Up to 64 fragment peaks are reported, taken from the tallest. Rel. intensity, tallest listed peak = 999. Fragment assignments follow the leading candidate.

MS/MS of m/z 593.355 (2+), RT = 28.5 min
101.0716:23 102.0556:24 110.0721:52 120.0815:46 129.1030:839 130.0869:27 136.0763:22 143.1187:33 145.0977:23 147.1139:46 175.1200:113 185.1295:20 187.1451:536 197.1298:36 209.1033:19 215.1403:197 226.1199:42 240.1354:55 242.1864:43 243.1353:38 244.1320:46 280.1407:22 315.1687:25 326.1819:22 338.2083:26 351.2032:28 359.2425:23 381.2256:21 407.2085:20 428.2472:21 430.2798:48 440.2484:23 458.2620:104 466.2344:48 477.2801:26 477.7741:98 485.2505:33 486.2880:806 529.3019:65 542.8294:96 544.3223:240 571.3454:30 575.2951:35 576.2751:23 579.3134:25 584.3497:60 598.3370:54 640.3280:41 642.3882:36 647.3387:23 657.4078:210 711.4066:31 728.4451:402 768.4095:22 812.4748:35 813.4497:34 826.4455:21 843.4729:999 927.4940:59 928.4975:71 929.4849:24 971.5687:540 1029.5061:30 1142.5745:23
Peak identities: 175.1200 = y1 +R | 359.2425 = y3 +AL | 430.2798 = y4 +A | 544.3223 = y5 +N | 657.4078 = y6 +I | 728.4451 = y7 +A | 843.4729 = y8 +D | 971.5687 = y9 +K | 486.2880 = y9++ | 542.8294 = y10++ +L | 215.1403 = b2 +TL | 458.2620 = b4 +KD | 529.3019 = b5 +A | 642.3882 = b6 +I | 826.4455 = y8-NH3 | 477.2801 = y9-H2O++ | 477.7741 = y9-NH3++ | 197.1298 = b2-H2O | 440.2484 = b4-H2O | 187.1451 = a2 | 584.3497 = parent-H2O++ | 185.1295 = int(AI) | 242.1864 = int(LK) | 244.1320 = int(KD) | 315.1687 = int(KDA)
Hits:
#1 TLKDAINAALR (prob. 99%)
Modifications: none
Molecular formula: C51H92N16O16
Calculated mass: 1184.6877 Da
Share of listed intensity explained: 70%
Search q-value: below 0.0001
Precursor neutral mass: 1184.695 Da
Residues whose order the peaks leave open: A9-L10

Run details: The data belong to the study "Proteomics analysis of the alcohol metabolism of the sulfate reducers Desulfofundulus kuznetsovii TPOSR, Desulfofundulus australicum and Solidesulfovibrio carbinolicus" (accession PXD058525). Conditions of this sample: material: cells; genotype: wild type; treatment: electron donor: methanol; dose: 20 mM; medium: sulfate basal medium with cobalt and vitamin B12; time: mid-exponential phase. Proteins were proteolysed with trypsin. Instrument: Orbitrap Exploris 480; fragmentation: HCD.